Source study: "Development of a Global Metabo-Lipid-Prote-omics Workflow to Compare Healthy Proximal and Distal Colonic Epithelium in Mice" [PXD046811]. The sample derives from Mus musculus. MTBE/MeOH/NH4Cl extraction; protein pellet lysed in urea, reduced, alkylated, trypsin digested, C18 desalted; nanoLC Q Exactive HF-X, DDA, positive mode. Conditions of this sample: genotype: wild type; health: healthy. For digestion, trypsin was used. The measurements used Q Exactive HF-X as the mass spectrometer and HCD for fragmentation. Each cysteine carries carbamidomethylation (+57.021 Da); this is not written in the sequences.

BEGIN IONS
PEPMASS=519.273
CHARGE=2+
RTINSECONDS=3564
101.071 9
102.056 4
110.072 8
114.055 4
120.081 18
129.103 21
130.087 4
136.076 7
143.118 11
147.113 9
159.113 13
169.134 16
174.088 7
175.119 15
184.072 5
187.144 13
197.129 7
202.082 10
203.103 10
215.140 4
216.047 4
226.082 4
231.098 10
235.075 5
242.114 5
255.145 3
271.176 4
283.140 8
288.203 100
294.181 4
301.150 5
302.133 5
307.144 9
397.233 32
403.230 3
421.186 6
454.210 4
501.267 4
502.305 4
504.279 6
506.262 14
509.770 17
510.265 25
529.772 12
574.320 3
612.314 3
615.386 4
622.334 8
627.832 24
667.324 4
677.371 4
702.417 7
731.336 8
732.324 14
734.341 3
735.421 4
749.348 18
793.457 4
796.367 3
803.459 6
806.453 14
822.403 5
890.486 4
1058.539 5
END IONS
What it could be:
1) M(+15.99)STSIVDLR (prob. 0.90)
PTMs: oxidation on M1; Molecular formula: C42H76N12O16S; Theoretical neutral mass: 1036.5223 Da; Explained intensity: 30%; Backbone bonds with an ion: 8 of 8; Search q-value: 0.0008; Protein: Calcium-activated chloride channel regulator 1 (Clca1, Q9D7Z6); Location: 792-800; Precursor neutral mass: 1036.531 Da; Order not fixed by the main ion series: none
Peak assignments:
| m/z | ion |
|---|---|
| 175.12 | y1 |
| 235.08 | b2 |
| 271.18 | y2-NH3 |
| 288.20 | y2 |
| 403.23 | y3 |
| 502.31 | y4 |
| 510.27 | precursor-H2O^2+ |
| 615.39 | y5 |
| 702.42 | y6 |
| 732.32 | b7-H2O |
| 803.46 | y7 |
| 890.49 | y8 |